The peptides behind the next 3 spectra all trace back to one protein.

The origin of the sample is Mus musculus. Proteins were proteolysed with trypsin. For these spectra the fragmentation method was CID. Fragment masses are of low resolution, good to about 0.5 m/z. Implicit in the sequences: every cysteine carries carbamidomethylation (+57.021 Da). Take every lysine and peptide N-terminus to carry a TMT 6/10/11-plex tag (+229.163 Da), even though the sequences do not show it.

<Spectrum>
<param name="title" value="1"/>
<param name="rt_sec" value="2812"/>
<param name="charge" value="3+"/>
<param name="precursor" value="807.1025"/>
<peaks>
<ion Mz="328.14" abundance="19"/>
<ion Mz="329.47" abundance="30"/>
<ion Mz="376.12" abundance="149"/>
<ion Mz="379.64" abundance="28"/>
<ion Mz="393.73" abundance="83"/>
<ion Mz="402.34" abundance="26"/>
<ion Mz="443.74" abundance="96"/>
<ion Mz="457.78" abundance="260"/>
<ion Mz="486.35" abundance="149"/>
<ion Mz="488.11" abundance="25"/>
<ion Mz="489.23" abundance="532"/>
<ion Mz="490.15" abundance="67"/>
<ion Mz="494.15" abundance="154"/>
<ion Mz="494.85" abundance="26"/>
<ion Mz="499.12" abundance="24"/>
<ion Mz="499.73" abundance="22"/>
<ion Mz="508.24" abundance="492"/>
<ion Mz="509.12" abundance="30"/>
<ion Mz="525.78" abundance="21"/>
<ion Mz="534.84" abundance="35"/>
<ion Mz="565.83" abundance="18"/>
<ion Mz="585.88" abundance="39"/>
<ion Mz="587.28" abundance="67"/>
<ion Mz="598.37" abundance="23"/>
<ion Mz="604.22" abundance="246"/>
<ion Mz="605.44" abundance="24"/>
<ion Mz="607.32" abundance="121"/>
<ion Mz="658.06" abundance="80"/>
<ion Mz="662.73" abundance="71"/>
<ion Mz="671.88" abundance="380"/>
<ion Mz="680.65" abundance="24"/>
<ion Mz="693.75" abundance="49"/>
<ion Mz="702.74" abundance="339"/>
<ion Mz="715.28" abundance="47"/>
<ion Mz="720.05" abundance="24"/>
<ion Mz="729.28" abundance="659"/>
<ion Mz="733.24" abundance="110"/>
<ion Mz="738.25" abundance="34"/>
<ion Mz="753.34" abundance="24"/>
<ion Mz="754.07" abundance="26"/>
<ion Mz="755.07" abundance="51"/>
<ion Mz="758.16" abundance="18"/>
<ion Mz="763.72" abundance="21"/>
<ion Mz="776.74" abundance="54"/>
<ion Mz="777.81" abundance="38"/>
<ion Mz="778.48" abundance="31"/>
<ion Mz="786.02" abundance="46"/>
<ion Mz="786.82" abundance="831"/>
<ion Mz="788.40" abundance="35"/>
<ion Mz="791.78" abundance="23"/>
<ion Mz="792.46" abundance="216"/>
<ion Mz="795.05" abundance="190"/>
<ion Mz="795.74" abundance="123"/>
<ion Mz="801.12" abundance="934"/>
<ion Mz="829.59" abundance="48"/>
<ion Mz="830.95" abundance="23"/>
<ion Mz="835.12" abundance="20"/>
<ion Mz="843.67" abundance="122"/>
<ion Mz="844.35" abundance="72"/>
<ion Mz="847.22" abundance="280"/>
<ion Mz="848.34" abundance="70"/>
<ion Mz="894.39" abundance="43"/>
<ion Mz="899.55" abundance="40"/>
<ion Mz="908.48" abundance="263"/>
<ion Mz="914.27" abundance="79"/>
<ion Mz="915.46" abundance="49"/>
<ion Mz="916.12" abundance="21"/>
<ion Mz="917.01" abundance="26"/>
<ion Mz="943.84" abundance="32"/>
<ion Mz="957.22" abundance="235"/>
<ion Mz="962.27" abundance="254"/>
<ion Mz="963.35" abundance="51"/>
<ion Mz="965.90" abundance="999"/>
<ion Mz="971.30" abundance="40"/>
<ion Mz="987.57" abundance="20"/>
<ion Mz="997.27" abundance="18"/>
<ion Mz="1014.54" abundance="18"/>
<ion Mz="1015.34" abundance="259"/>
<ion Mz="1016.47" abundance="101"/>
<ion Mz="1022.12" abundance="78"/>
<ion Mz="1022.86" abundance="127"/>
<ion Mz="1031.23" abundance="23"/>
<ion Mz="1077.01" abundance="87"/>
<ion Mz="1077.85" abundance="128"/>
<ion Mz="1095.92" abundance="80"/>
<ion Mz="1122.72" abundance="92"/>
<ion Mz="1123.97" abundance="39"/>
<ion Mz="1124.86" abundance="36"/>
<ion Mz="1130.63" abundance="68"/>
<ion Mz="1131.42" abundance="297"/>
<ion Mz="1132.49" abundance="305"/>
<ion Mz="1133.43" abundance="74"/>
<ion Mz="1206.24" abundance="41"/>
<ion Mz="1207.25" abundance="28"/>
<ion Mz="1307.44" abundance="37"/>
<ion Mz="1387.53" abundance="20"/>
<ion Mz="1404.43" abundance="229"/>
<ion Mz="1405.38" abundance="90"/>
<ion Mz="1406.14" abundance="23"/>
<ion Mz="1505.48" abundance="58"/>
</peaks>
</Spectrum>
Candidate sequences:
#1 KAQQTPTEDDNEDLK - confident
Annotated peaks:
y1	376.12
b3++	393.73
b4++	457.78
y2	489.23
y2 M+1	490.15
b5++	508.24
b1	587.28
y3	604.22
b7++	607.32
b8++	671.88
y10++	702.74
y4-H2O	715.28
b9++	729.28
y4	733.24
y11++	753.34
b10++	786.82
p-H2O+++	801.12
b11++	843.67
y5	847.22
y5 M+1	848.34
b12++	908.48
y14++	917.01
b13-H2O++ or b13-NH3++	957.22
y6	962.27
y6 M+1	963.35
b13++	965.90
b5	1015.34
b5 M+1	1016.47
b14++	1022.86
y9	1307.44
y10	1404.43
y10 M+1	1405.38
y11	1505.48

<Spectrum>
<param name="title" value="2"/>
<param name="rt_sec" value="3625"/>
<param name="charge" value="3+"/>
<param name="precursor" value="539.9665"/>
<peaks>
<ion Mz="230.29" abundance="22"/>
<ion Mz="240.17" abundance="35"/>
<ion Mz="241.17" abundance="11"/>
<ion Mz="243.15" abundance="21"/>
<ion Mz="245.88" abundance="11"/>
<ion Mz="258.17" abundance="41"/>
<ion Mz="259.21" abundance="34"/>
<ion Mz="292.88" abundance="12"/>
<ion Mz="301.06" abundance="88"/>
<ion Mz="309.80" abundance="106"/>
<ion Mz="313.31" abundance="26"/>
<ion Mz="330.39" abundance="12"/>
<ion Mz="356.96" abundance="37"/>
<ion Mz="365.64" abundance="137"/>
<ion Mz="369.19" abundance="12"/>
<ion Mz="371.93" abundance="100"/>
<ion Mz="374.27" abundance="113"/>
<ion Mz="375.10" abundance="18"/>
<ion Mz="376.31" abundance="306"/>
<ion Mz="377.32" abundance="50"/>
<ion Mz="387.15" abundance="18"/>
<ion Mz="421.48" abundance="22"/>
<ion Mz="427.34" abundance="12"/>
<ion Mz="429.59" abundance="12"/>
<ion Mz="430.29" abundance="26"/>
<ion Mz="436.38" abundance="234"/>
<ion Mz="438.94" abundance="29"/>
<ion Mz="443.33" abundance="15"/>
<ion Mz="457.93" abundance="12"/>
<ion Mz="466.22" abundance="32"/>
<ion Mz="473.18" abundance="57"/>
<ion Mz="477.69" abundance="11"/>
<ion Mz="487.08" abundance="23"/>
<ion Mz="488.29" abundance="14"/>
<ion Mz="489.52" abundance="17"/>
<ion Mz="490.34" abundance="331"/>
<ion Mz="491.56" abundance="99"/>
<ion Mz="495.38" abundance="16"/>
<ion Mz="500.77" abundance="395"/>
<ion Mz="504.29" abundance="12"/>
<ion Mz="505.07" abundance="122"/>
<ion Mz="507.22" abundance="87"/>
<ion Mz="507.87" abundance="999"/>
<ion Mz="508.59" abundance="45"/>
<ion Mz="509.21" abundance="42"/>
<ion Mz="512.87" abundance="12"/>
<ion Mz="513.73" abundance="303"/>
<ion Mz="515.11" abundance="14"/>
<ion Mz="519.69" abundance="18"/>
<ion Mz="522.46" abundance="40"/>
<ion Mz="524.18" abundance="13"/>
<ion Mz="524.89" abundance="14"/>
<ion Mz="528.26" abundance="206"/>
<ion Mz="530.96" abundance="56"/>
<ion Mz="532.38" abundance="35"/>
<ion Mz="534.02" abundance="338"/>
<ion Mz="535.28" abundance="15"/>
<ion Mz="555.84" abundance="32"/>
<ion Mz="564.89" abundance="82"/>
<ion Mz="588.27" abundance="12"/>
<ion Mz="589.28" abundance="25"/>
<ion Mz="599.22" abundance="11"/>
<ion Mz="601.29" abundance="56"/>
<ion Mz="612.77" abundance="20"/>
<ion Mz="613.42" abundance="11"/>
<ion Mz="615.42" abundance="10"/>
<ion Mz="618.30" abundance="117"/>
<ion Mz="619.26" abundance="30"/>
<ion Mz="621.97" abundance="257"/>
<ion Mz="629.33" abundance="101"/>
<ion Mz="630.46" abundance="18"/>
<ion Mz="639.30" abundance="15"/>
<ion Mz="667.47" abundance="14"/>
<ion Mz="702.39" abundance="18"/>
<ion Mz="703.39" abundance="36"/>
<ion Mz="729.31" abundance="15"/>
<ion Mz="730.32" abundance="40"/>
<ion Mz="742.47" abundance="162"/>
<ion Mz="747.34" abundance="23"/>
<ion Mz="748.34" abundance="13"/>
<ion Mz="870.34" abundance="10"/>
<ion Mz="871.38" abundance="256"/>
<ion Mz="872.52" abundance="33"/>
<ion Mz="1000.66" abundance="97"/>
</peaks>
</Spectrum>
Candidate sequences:
#1 NVADLEEQNK - confident
Annotated peaks:
y3++	309.80
b5++	371.93
y4++	374.27
y1	376.31
y1 M+1	377.32
b6++	436.38
y5++	438.94
y2	490.34
b7++	500.77
p-H2O+++	534.02
b8-H2O++	555.84
b8++	564.89
y3	618.30
y3 M+1	619.26
b9++	621.97
b4	629.33
b4 M+1	630.46
b5	742.47
y4	747.34
y4 M+1	748.34
b6	871.38
b6 M+1	872.52
b7	1000.66

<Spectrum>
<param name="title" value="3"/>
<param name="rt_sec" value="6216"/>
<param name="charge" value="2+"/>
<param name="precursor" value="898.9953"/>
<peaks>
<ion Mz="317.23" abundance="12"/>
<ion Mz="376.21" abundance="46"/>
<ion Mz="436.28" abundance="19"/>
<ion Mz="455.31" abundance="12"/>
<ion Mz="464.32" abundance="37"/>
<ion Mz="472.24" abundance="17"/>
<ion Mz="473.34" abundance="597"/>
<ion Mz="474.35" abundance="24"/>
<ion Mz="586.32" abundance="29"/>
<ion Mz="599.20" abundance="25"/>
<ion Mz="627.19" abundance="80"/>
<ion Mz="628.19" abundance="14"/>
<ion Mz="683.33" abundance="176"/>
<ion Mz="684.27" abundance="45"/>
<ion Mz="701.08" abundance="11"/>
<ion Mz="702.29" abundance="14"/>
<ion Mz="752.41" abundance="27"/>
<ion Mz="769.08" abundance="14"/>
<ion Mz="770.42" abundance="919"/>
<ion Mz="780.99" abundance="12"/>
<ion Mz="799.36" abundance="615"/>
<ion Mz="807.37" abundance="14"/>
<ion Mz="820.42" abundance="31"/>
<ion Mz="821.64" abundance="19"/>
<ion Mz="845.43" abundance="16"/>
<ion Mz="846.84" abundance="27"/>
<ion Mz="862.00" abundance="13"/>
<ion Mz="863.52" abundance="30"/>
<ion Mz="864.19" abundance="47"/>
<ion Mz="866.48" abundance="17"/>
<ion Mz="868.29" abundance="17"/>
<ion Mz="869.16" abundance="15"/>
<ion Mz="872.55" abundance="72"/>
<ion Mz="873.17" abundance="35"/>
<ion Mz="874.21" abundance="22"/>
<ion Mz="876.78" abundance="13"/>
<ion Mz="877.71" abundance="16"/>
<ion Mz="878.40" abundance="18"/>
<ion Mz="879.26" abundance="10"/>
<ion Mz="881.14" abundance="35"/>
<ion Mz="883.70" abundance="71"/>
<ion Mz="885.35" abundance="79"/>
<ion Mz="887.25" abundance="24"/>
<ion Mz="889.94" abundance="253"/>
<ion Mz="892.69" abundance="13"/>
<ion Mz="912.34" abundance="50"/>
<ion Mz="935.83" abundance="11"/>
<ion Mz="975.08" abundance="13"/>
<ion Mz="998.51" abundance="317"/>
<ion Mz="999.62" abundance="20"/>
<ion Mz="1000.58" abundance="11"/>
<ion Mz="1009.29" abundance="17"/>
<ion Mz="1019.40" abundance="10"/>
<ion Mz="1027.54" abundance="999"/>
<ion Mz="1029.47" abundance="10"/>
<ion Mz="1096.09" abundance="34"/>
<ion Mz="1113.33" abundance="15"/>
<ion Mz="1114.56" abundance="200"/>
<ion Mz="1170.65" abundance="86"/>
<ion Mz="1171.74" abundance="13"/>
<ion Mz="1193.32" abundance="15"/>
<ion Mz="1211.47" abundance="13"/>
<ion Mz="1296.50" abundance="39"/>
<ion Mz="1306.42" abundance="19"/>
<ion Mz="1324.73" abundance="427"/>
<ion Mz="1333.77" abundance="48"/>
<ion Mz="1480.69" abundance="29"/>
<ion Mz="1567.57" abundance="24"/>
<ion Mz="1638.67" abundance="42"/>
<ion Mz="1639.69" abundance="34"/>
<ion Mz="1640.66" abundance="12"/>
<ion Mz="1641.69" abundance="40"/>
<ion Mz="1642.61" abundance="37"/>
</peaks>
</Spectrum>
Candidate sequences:
#1 SFYGDLDSPLPK - confident
Annotated peaks:
y1	376.21
b2	464.32
y2	473.34
y2 M+1	474.35
y3	586.32
a3	599.20
b3	627.19
b3 M+1	628.19
y4	683.33
y5-H2O	752.41
y5	770.42
b5	799.36
y6	885.35
p-H2O++	889.94
b6	912.34
y7	998.51
y7 M+1	999.62
b7	1027.54
b8	1114.56
y9	1170.65
y9 M+1	1171.74
b10	1324.73
y10	1333.77
y11	1480.69

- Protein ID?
  Microtubule cross-linking factor 3 (Mtcl3, Q6NZL0).

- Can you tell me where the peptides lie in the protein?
  KAQQTPTEDDNEDLK (510-524), SFYGDLDSPLPK (560-571), NVADLEEQNK (660-669).

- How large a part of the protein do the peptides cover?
  The peptides include 37 of the 945 residues of the protein (4%).